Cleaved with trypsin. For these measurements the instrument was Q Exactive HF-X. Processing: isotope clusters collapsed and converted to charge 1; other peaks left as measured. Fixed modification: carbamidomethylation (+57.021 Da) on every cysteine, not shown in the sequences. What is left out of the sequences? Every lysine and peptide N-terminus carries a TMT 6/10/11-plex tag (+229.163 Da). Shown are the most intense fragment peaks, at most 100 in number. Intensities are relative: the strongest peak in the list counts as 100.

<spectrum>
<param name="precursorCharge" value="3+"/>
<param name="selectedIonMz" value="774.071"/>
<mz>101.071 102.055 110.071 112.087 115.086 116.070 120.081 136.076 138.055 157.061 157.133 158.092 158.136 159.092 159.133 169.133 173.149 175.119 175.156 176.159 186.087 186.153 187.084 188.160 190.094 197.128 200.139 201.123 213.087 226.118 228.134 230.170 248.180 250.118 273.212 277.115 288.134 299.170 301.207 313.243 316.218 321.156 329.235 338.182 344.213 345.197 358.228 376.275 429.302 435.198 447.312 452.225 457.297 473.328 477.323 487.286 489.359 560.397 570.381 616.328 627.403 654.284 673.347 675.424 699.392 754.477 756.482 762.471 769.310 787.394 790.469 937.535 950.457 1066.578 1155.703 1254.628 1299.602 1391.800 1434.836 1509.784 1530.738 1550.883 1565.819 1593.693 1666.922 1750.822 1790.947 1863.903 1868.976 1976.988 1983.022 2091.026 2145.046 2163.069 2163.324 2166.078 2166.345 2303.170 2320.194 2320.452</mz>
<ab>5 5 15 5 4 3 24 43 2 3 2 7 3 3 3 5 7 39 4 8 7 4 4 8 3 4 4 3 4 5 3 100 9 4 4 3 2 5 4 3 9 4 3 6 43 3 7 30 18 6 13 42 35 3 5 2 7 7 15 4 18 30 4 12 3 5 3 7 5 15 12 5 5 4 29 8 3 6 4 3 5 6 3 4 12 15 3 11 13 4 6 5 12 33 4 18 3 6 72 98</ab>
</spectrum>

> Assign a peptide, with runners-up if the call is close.
  NIIGYFEQKDSDNYR (confidence 0.99)

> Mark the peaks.
101.071 is Q immonium | 102.055 is E immonium | 112.087 is R-NH3 immonium | 120.081 is F immonium | 136.076 is Y immonium | 158.092 is y1-NH3 | 175.119 is y1 | 230.170 is tag ion | 316.218 is a1 | 321.156 is y2-NH3 | 338.182 is y2 | 344.213 is b1 | 429.302 is a2 | 435.198 is y3-NH3 | 452.225 is y3 | 457.297 is b2 | 570.381 is b3 | 627.403 is b4 | 654.284 is y5 | 762.471 is a5 | 769.310 is y6 | 790.469 is b5 | 937.535 is b6 | 1066.578 is b7 | 1254.628 is y8 | 1530.738 is y10 | 1666.922 is b10 | 1750.822 is y12 | 1863.903 is y13 | 1868.976 is b12 | 1976.988 is y14 | 1983.022 is b13 | 2320.194 is precursor

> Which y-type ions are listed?
y1, y2, y3, y5, y6, y8, y10, y12, y13 and y14.

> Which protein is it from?
Endoplasmic reticulum resident protein 44 (ERP44, Q9BS26), residues 162 to 176.

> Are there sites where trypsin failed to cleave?
1 (after K9).

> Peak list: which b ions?
b1, b2, b3, b4, b5, b6, b7, b10, b12 and b13.